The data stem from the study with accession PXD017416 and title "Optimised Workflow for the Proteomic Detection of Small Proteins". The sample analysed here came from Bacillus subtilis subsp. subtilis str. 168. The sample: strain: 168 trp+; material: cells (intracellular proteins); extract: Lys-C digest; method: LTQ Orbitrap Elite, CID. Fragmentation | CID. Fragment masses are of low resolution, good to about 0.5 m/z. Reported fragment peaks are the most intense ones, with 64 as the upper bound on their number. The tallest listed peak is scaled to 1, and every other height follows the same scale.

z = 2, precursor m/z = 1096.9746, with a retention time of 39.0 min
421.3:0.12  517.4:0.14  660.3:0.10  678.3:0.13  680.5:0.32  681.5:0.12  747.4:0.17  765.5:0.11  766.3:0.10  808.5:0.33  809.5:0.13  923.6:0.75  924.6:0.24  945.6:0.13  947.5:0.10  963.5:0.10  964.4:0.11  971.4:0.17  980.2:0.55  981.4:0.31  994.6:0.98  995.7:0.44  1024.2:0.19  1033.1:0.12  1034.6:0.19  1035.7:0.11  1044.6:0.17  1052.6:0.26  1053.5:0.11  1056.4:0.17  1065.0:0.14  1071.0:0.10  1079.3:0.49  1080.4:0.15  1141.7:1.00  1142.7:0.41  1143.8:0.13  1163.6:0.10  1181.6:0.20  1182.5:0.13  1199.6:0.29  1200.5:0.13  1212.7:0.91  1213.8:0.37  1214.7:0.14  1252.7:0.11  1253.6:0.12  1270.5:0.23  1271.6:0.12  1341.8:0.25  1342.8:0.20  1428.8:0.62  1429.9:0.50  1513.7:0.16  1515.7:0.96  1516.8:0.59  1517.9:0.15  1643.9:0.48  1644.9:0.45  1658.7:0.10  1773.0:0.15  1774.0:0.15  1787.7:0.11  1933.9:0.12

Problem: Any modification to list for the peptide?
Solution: Yes. Reportable: oxidation on M2.

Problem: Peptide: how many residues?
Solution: It has 19 residues.

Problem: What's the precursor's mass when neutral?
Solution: The neutral mass is 2191.935 Da, from (m/z − 1.00728) × 2.

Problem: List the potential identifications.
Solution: SM(+15.99)WEGASSEAFADQYEQLK
Reliability: 99%

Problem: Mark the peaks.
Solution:
* 421.3 = b3
* 517.4 = y4
* 660.3 = b6-H2O
* 678.3 = b6
* 680.5 = y5
* 681.5 = y5 isotope
* 747.4 = b7-H2O
* 765.5 = b7
* 808.5 = y6
* 809.5 = y6 isotope
* 923.6 = y7
* 924.6 = y7 isotope
* 963.5 = b9-H2O
* 980.2 = y17²⁺
* 994.6 = y8
* 995.7 = y8 isotope
* 1044.6 = y18-H2O²⁺
* 1052.6 = b10
* 1053.5 = b10 isotope
* 1141.7 = y9
* 1142.7 = y9 isotope
* 1181.6 = b11-H2O
* 1182.5 = b11-H2O isotope
* 1199.6 = b11
* 1200.5 = b11 isotope
* 1212.7 = y10
* 1213.8 = y10 isotope
* 1252.7 = b12-H2O
* 1270.5 = b12
* 1271.6 = b12 isotope
* 1341.8 = y11
* 1342.8 = y11 isotope
* 1428.8 = y12
* 1429.9 = y12 isotope
* 1513.7 = b14
* 1515.7 = y13
* 1516.8 = y13 isotope
* 1643.9 = y15
* 1644.9 = y15 isotope
* 1658.7 = b15-H2O
* 1773.0 = y16
* 1774.0 = y16 isotope
* 1787.7 = b16-H2O
* 1933.9 = b17

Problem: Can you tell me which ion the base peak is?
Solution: At m/z 1141.7: y9, corresponding to the last 9 residues (FADQYEQLK), charge 1+.

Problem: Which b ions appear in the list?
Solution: b3, b6, b7, b10, b11, b12, b14 and b17.